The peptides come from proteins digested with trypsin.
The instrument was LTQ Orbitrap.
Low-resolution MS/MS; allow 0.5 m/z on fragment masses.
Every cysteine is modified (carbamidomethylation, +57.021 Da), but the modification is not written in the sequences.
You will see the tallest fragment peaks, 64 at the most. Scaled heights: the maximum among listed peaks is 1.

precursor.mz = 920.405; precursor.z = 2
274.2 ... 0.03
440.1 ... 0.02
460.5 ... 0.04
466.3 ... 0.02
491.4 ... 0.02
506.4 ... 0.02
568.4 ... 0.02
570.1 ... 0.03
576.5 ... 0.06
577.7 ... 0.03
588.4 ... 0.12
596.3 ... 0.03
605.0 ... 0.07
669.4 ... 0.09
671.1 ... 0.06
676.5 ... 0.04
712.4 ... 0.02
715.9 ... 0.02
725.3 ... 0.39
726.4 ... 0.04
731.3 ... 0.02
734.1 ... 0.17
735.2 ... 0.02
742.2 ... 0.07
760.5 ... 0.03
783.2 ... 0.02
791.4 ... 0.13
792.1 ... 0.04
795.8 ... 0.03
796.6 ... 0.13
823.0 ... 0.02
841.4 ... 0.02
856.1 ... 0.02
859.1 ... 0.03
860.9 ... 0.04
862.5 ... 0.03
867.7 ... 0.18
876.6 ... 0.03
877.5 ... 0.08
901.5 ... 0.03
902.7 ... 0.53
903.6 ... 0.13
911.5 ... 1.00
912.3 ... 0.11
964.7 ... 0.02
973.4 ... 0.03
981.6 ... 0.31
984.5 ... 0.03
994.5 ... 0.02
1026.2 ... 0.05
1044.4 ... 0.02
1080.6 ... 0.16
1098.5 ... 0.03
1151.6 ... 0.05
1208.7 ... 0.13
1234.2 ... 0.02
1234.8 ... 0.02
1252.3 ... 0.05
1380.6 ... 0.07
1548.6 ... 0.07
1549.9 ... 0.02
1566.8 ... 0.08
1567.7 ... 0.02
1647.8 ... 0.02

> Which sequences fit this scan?
EEDEEGAVNAAHQGEVR
Certainty: 0.99

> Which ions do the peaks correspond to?
274.2 = y(2) +VR, 460.5 = y(4) +GE, 588.4 = y(5) +Q, 725.3 = y(6) +H, 796.6 = y(7) +A, 867.7 = y(8) +A, 981.6 = y(9) +N, 1080.6 = y(10) +V, 1151.6 = y(11) +A, 576.5 = y(11)^2, 1208.7 = y(12) +G, 605.0 = y(12)^2, 669.4 = y(13)^2 +E, 734.1 = y(14)^2 +E, 791.4 = y(15)^2 +D, 856.1 = y(16)^2 +E, 760.5 = b(7), 973.4 = b(9) +VN, 1044.4 = b(10) +A, 1380.6 = b(13) +AHQ, 1566.8 = b(15) +GE, 964.7 = y(9)-17, 742.2 = b(7)-18, 841.4 = b(8)-18, 1098.5 = b(11)-17, 1548.6 = b(15)-18, 1647.8 = b(16)-18, 911.5 = prec-18^2, 912.3 = prec-17^2, 726.4 = y(6) isotope, 1567.7 = b(15) isotope

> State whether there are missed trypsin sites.
There are none.

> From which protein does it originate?
Versican core protein (Vcan, E9PYH0), residues 1695 to 1711.

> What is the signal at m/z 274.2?
The signal at m/z 274.2 is annotated y(2): the last 2 residues (VR), charge 1+.